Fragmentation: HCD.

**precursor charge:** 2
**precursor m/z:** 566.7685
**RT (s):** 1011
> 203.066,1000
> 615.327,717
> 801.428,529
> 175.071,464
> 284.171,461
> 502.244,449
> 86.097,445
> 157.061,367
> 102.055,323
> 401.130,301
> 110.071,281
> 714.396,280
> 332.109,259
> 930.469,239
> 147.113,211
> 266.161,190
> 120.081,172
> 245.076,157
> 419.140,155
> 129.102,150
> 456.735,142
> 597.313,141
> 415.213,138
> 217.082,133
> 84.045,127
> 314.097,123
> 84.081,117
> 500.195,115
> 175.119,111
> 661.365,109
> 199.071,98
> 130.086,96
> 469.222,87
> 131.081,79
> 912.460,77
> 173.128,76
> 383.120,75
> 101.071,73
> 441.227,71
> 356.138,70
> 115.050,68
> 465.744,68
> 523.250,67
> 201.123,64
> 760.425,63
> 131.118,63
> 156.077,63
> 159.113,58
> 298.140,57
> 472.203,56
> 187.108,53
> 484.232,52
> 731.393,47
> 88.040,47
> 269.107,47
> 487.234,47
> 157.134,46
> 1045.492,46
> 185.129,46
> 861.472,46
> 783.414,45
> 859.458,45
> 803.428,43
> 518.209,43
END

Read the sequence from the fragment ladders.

The precursor at m/z 566.7685, charge 2+, has a neutral mass of 1131.522 Da.

y series read C-terminus first; origin at water plus a proton (19.018):
y1 147.113: +128.095 = K
y2 284.171: +137.058 = H
y3 415.213: +131.042 = M
y4 502.244: +87.031 = S
y5 615.327: +113.083 = L/I
y6 714.396: +99.069 = V
y7 801.428: +87.032 = S
y8 930.469: +129.041 = E
y9 1045.492: +115.023 = D
Interval from the last y ion to the full peptide (MH+): 87.04 = S

From a start of one proton (1.007), the b ions read from the N-terminal end:
b2 203.066: +202.059 = possibly A + M, or D + S
b3 332.109: +129.043 = E
b4 419.140: +87.031 = S
b5 518.209: +99.069 = V

The peptide assignment is SDESVLSMHK, for which the calculated mass is 1131.523 Da. Caveat: nothing in these steps tells L from I.

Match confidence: 99%
Peak assignments: {"Imm-E-H2O": 84.045, "Imm-K-NH3": 84.081, "Imm-L/I": 86.097, "Imm-D": 88.040, "Imm-E": 102.055, "Imm-H": 110.071, "y1-H2O+": 129.102, "y1-NH3+": 130.086, "y1+": 147.113, "internal SV-CO": 159.113, "internal LS-CO": 173.128, "a2+": 175.071, "internal SV": 187.108, "internal ES-H2O": 199.071, "internal LS": 201.123, "b2+": 203.066, "internal ES": 217.082, "internal DE": 245.076, "y2-H2O+": 266.161, "internal MH": 269.107, "y2+": 284.171, "b3-H2O+": 314.097, "b3+": 332.109, "internal SMH": 356.138, "b4-H2O+": 401.130, "y3+": 415.213, "b4+": 419.140, "y8-H2O++": 456.735, "y8++": 465.744, "internal LSMH": 469.222, "y4-H2O+": 484.232, "b5-H2O+": 500.195, "y4+": 502.244, "b5+": 518.209, "y9++": 523.250, "y5-H2O+": 597.313, "y5+": 615.327, "y6+": 714.396, "y7-H2O+": 783.414, "y7+": 801.428, "y8-H2O+": 912.460, "y8+": 930.469, "y9+": 1045.492}